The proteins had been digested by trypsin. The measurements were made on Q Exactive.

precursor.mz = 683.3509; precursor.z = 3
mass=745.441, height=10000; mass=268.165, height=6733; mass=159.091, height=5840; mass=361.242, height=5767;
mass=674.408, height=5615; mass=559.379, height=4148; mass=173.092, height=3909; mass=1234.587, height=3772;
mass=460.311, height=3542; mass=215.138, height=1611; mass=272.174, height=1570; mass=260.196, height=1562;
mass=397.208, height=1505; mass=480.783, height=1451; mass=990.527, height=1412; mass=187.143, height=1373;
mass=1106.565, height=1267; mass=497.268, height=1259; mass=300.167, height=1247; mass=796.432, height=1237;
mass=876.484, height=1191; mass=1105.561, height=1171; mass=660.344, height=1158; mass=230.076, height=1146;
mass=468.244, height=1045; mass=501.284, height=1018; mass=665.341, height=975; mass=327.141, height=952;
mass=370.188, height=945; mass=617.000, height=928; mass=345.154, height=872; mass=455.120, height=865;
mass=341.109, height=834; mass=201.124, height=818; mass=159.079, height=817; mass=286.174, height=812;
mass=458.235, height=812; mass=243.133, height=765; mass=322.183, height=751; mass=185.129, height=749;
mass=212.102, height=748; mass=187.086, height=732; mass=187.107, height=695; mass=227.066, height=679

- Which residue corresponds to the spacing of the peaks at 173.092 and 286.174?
  The step is 113.082; leucine or isoleucine (L/I) has residue mass 113.084 and matches it.

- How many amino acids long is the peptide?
  19 amino acid residues.

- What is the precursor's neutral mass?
  That works out to 2047.031 Da: (m/z − 1.00728) × 3.

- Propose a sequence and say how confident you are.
  ATIAGTWLEDNMADVVTIK
ID confidence: confident, 99%
Could also be: none

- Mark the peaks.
  - 159.091: W immonium
- 173.092: b2
- 185.129: internal IA
- 187.143: internal TI-CO
- 201.124: internal VT
- 215.138: internal TI
- 230.076: internal DN
- 243.133: internal LE
- 260.196: y2
- 268.165: b3-H2O
- 272.174: internal WL-CO
- 286.174: b3
- 300.167: internal WL
- 345.154: internal GTW
- 361.242: y3
- 458.235: internal GTWL
- 460.311: y4
- 497.268: b6-H2O
- 559.379: y5
- 665.341: y12-H2O^2+
- 674.408: y6
- 745.441: y7
- 796.432: b8-H2O
- 876.484: y8
- 990.527: y9
- 1105.561: y10
- 1106.565: y10 isotope
- 1234.587: y11

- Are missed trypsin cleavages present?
  It has none.

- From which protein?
  Amino acid (Lysine/arginine/ornithine/histidine/octopine) ABC transporter periplasmic binding protein (PA5153, Q9HU31), residues 140 to 158.

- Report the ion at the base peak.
  The peak at m/z 745.441 is assigned to y7, which represents the last 7 residues (ADVVTIK), charge 1+.

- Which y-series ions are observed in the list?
  y2, y3, y4, y5, y6, y7, y8, y9, y10 and y11.